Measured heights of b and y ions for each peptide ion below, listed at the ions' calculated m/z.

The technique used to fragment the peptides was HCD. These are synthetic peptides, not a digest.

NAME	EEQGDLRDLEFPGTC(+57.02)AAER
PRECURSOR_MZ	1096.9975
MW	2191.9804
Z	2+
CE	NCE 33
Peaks
175.119 [15] "y1"
817.901 [100] "y14++"
861.388 [19] "y8"
943.412 [11] "b8"
967.955 [19] "y17++"
1008.457 [15] "y9"
1032.476 [11] "y18++"
1185.538 [11] "b10"
1250.583 [11] "y11"
1332.607 [7] "b11"
1365.610 [4] "y12"
//

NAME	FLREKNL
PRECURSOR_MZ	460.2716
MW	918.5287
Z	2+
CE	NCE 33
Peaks
132.102 [23] "y1"
246.145 [13] "y2"
261.160 [7] "b2"
337.703 [12] "b5++"
374.240 [3] "y3"
394.724 [70] "b6++"
417.261 [14] "b3"
503.282 [3] "y4"
546.303 [18] "b4"
659.383 [30] "y5"
674.398 [100] "b5"
772.468 [16] "y6"
788.441 [25] "b6"
//

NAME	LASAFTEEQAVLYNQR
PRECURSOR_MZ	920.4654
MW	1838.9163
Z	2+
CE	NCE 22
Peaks
175.119 [7] "y1"
185.128 [5] "b2"
272.160 [5] "b3"
303.178 [12] "y2"
343.198 [7] "b4"
417.220 [62] "y3"
490.266 [15] "b5"
580.284 [79] "y4"
591.314 [7] "b6"
675.836 [1] "y11++"
693.368 [100] "y5"
720.356 [9] "b7"
749.370 [6] "y12++"
784.889 [3] "y13++"
792.436 [36] "y6"
828.405 [8] "y14++"
849.399 [8] "b8"
863.473 [32] "y7"
977.457 [11] "b9"
991.532 [22] "y8"
1048.495 [18] "b10"
1120.575 [23] "y9"
1147.563 [28] "b11"
1249.617 [18] "y10"
1260.647 [15] "b12"
1350.665 [29] "y11"
1423.710 [8] "b13"
1497.733 [11] "y12"
1537.753 [1] "b14"
1568.770 [2] "y13"
1655.802 [1] "y14"
1665.812 [2] "b15"
//

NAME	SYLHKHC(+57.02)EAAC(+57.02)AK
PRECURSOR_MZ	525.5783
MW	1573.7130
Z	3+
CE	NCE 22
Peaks
251.103 [33] "b2"
405.168 [11] "y7++"
473.697 [22] "y8++"
520.255 [33] "y5"
528.240 [22] "b8++"
537.745 [33] "y9++"
606.274 [89] "y10++"
662.816 [100] "y11++"
714.811 [22] "b12++"
//

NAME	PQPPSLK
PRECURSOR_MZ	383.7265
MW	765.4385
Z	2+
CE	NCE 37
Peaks
147.113 [50] "y1"
226.119 [55] "b2"
260.197 [28] "y2"
271.171 [3] "y5++"
323.171 [3] "b3"
347.229 [29] "y3"
444.282 [91] "y4"
541.334 [100] "y5"
//

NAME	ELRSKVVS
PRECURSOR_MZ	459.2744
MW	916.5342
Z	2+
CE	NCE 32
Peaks
106.050 [5] "y1"
205.118 [39] "y2"
357.219 [51] "b6++"
394.753 [8] "y7++"
399.235 [6] "b3"
406.753 [46] "b7++"
486.267 [2] "b4"
614.362 [78] "b5"
675.415 [3] "y6"
713.430 [100] "b6"
812.499 [4] "b7"
//

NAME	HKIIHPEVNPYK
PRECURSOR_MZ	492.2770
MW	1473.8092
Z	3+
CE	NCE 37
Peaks
147.113 [31] "y1"
266.161 [20] "b2"
310.176 [14] "y2"
315.198 [25] "b5++"
363.724 [7] "b6++"
379.245 [14] "b3"
407.229 [43] "y3"
423.721 [22] "y7++"
428.245 [56] "b7++"
477.780 [43] "b8++"
492.251 [7] "y8++"
492.329 [28] "b4"
521.272 [10] "y4"
534.801 [100] "b9++"
583.327 [4] "b10++"
620.340 [17] "y5"
629.388 [38] "b5"
749.383 [19] "y6"
846.436 [33] "y7"
983.495 [1] "y8"
1068.595 [5] "b9"
//

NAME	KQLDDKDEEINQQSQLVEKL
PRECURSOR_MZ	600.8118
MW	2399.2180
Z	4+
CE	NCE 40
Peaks
132.102 [31] "y1"
243.140 [10] "b4++"
257.161 [14] "b2"
260.197 [100] "y2"
370.245 [24] "b3"
389.239 [52] "y3"
422.214 [14] "b7++"
485.272 [24] "b4"
486.735 [14] "b8++"
488.308 [41] "y4"
551.257 [65] "b9++"
600.299 [31] "b5"
607.799 [28] "b10++"
639.325 [7] "y16+++"
664.820 [14] "b11++"
715.362 [10] "y18+++"
728.394 [10] "b6"
728.849 [7] "b12++"
816.483 [14] "y7"
843.421 [7] "b7"
972.463 [7] "b8"
1101.506 [10] "b9"
1214.590 [7] "b10"
//

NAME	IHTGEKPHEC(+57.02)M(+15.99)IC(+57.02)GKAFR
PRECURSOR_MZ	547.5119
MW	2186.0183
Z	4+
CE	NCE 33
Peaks
175.119 [18] "y1"
251.150 [100] "b2"
289.674 [5] "y5++"
322.187 [6] "y2"
352.198 [6] "b3"
369.689 [7] "y6++"
393.224 [30] "y3"
507.897 [6] "y12+++"
521.319 [8] "y4"
538.262 [6] "b5"
578.341 [52] "y5"
612.617 [18] "y15+++"
644.286 [10] "y10++"
646.299 [69] "y16+++"
668.792 [6] "b11++"
712.815 [13] "y11++"
738.372 [44] "y6"
761.342 [51] "y12++"
851.456 [9] "y7"
//

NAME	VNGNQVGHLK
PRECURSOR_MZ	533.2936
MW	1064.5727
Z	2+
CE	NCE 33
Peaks
147.113 [22] "y1"
214.119 [23] "b2"
260.197 [11] "y2"
271.140 [4] "b3"
397.256 [9] "y3"
426.738 [4] "y8++"
454.277 [25] "y4"
553.346 [12] "y5"
681.404 [5] "y6"
795.447 [11] "y7"
852.469 [100] "y8"
//

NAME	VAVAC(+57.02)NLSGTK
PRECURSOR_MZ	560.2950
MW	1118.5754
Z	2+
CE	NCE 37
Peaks
147.113 [6] "y1"
171.113 [100] "b2"
248.160 [5] "y2"
270.181 [14] "b3"
305.182 [17] "y3"
341.218 [1] "b4"
390.189 [5] "y7++"
392.214 [40] "y4"
425.708 [2] "y8++"
505.298 [15] "y5"
619.341 [22] "y6"
779.372 [36] "y7"
850.409 [62] "y8"
949.477 [21] "y9"
1020.514 [10] "y10"
//

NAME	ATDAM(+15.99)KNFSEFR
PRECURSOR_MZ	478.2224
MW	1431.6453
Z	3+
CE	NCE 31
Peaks
173.092 [39] "b2"
175.119 [20] "y1"
226.119 [3] "y3++"
288.119 [12] "b3"
322.187 [74] "y2"
343.169 [2] "y5++"
359.156 [2] "b4"
451.230 [29] "y3"
464.238 [22] "y7++"
537.755 [19] "y8++"
538.262 [96] "y4"
573.274 [36] "y9++"
630.788 [53] "y10++"
681.311 [19] "y11++"
685.330 [68] "y5"
748.329 [7] "b7"
799.373 [100] "y6"
927.468 [47] "y7"
1074.504 [2] "y8"
//